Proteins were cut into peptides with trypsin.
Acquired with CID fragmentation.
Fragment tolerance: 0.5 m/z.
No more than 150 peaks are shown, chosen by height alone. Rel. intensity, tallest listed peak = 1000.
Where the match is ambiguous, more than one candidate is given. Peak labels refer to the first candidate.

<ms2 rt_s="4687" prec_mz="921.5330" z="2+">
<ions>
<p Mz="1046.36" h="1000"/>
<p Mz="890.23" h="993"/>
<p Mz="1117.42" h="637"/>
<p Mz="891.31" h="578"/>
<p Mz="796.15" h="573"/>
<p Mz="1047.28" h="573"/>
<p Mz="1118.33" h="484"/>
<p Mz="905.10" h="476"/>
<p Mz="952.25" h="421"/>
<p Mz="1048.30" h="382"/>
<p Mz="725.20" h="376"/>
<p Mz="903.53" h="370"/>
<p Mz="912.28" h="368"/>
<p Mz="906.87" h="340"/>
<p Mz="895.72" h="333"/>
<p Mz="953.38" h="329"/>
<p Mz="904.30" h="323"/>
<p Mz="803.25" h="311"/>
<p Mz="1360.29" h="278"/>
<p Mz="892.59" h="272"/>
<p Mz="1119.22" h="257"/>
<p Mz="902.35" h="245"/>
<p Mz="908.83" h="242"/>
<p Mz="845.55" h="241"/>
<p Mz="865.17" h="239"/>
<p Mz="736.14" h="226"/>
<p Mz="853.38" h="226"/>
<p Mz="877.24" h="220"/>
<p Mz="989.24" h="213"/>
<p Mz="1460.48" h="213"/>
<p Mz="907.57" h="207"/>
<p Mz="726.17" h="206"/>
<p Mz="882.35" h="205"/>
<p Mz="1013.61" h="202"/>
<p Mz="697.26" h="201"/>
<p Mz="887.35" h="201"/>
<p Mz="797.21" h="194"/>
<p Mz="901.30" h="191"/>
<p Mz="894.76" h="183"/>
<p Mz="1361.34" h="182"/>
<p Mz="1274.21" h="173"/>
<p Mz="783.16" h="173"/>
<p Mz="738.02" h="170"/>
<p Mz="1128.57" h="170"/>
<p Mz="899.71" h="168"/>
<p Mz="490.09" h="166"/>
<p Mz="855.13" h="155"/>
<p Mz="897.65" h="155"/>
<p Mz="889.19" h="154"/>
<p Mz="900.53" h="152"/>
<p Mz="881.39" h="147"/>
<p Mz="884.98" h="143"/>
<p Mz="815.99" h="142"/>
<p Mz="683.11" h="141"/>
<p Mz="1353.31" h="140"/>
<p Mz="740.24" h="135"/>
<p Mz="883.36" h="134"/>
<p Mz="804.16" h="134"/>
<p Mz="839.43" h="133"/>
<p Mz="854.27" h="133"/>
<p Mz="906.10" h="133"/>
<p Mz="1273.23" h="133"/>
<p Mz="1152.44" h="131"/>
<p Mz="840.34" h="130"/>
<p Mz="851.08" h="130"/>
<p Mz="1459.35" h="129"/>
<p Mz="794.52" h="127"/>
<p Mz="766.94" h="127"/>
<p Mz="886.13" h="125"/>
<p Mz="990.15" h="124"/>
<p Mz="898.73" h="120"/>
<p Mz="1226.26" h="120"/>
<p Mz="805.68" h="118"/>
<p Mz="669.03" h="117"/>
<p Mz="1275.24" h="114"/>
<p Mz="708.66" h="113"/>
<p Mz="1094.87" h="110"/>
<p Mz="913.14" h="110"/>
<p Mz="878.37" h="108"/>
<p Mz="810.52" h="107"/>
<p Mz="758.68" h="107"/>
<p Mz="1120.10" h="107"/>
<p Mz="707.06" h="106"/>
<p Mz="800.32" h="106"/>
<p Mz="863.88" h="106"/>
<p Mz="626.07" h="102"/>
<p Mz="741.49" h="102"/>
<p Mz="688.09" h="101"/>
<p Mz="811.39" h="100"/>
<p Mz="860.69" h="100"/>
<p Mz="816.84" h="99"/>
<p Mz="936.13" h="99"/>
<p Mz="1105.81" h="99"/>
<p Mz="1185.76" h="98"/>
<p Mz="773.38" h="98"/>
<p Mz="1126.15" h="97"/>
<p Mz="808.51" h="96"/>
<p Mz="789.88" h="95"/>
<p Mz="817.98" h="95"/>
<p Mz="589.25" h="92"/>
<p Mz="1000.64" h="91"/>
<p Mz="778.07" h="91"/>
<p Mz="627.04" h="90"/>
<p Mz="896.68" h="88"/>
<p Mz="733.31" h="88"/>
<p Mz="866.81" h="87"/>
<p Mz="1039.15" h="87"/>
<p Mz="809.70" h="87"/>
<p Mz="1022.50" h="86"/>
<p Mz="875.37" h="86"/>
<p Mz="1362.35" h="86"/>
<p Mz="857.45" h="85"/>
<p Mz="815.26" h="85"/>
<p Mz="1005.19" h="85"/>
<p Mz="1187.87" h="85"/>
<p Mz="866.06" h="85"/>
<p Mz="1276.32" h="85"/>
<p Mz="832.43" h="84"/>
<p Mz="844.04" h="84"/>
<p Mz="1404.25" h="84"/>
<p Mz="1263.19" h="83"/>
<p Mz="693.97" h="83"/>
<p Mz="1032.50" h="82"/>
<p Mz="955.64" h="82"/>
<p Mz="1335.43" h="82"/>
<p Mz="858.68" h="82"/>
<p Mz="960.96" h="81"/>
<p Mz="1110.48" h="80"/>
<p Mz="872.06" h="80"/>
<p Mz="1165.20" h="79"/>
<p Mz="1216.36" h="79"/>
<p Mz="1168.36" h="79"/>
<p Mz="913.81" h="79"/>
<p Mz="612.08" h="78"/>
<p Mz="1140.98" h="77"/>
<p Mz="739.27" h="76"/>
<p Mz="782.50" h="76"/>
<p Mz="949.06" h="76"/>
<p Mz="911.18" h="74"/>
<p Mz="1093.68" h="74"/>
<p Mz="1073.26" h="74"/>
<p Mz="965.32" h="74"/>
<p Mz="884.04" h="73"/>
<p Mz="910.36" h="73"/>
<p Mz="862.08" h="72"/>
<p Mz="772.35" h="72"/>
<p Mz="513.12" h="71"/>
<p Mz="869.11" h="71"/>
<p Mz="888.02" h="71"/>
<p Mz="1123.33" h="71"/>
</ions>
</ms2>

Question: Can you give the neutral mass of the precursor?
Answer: (m/z − 1.00728) × 2 = 1841.051 Da.

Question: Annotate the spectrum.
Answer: 490.09 [y4], 589.25 [y5], 626.07 [b7], 697.26 [a8], 725.20 [b8], 726.17 [b8 13C], 796.15 [b9], 797.21 [b9 13C], 803.25 [y7], 804.16 [y7 13C], 853.38 [b10], 854.27 [b10 13C], 890.23 [y8], 891.31 [y8 13C], 912.28 [prec-H2O^2], 952.25 [b11], 953.38 [b11 13C], 989.24 [y9], 990.15 [y9 13C], 1046.36 [y10], 1047.28 [y10 13C], 1117.42 [y11], 1118.33 [y11 13C], 1216.36 [y12]

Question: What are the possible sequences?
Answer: VIGIVSGVAGVSDVVETLK, probability 99%

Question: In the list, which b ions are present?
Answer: b7, b8, b9, b10 and b11.

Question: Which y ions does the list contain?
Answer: y4, y5, y7, y8, y9, y10, y11 and y12.

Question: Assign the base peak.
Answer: For m/z 1046.36, the assignment is y10: the last 10 residues (GVSDVVETLK), charge 1+.